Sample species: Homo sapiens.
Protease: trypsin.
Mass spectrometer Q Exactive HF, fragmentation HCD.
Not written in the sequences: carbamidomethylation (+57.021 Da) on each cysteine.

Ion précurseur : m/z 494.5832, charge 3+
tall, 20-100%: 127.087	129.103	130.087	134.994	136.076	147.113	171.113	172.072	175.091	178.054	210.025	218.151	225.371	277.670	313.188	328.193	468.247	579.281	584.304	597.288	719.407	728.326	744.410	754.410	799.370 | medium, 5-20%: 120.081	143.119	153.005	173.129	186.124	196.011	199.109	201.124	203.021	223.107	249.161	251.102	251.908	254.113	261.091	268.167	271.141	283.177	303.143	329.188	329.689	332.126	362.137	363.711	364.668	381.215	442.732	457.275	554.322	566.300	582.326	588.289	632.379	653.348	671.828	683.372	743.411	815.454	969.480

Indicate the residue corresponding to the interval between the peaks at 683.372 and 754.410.
Gap of 71.038 observed, consistent with residue mass 71.037 for alanine (A).

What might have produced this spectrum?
{"TPGKEAVAMESYAK": "firm, 99%"}

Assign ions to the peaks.
ion	m/z
y1-H2O+	129.10
y1-NH3+	130.09
immonium Y	136.08
y1+	147.11
a2+	171.11
internal-GK	186.12
b2+	199.11
y2-NH3+	201.12
y2+	218.15
internal-SY-CO	223.11
internal-SY	251.10
internal-ME	261.09
internal-PGK	283.18
internal-AME	332.13
y6++	364.67
y3+	381.22
y4+	468.25
b6-H2O+	566.30
y5-H2O+	579.28
internal-PGKEAV	582.33
b6+	584.30
y5+	597.29
b7+	683.37
y6+	728.33
b8+	754.41
y7+	799.37
y9+	969.48

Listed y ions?
y1, y2, y3, y4, y5, y6, y7 and y9.

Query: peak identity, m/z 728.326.
m/z 728.326 is due to y6+, that is, the last 6 residues (MESYAK), charge 1+.

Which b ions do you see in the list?
b2, b6, b7 and b8.

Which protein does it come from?
T-complex protein 1 subunit beta (CCT2, P78371), residues 428 to 441.